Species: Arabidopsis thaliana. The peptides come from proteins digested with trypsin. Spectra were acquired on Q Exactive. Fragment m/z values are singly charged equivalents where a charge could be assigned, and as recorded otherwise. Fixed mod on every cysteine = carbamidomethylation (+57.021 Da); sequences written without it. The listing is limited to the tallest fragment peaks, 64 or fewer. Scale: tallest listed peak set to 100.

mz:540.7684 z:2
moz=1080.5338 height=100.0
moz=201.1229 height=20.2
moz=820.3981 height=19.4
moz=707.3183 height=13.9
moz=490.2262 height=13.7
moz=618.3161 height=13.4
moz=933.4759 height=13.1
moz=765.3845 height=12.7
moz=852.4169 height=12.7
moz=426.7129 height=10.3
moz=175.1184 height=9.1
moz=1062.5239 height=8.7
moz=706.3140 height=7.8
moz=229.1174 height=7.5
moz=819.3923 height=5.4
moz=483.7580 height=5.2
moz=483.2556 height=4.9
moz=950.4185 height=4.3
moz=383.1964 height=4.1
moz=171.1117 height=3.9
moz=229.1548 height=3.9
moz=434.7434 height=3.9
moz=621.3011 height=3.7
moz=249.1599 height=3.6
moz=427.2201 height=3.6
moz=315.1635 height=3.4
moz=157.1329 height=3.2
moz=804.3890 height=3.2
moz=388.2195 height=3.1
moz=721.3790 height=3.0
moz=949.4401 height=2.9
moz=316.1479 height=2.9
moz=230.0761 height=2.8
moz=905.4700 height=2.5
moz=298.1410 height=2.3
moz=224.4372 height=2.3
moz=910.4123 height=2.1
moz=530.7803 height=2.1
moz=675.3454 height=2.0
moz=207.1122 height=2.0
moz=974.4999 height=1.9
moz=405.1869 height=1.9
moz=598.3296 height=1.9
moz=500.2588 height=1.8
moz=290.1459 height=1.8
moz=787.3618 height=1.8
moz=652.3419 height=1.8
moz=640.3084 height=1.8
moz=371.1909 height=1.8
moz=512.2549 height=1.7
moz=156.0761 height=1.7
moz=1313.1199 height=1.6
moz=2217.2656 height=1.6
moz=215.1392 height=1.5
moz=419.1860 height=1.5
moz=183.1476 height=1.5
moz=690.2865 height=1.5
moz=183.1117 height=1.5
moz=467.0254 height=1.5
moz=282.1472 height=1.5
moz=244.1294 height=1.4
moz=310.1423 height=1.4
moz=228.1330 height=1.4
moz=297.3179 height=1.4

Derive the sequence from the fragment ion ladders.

The precursor ion at m/z 540.7684 carries charge 2+, so its neutral mass is 1079.522 Da.

y series (read from the C-terminus; start 19.018, water plus a proton):
y1 175.1184: +156.1006 = R
y2 290.1459: +115.0275 = D
y3 419.1860: +129.0401 = E
y4 490.2262: +71.0402 = A
y5 618.3161: +128.0899 = K
y6 765.3845: +147.0684 = F
y7 852.4169: +87.0324 = S
From the last y ion to the intact peptide (MH+): 228.11 = tentatively D + L/I, or E + V, or M + P, order unknown

With a proton (1.007) as the starting point, the b ladder from the N-terminus reads:
b2 229.1174: +228.1101 = tentatively D + L/I, or E + V, or M + P, order unknown
b3 316.1479: +87.0305 = S

Putting the steps together: <228.1101>SFKAEDR. This is not a full sequence.

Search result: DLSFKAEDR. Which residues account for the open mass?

The gap of 228.1101 is DL, calculated 228.111.
Total: 1079.525 Da calculated, 1079.522 Da from the precursor.

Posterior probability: 0.99
Fragment assignments:
175.1184 y1
201.1229 a2
229.1174 b2
290.1459 y2
298.1410 b3-H2O
316.1479 b3
383.1964 y6²⁺
419.1860 y3
426.7129 y7²⁺
483.2556 y8²⁺
483.7580 y8²⁺ M+1
490.2262 y4
618.3161 y5
765.3845 y6
852.4169 y7
1080.5338 prec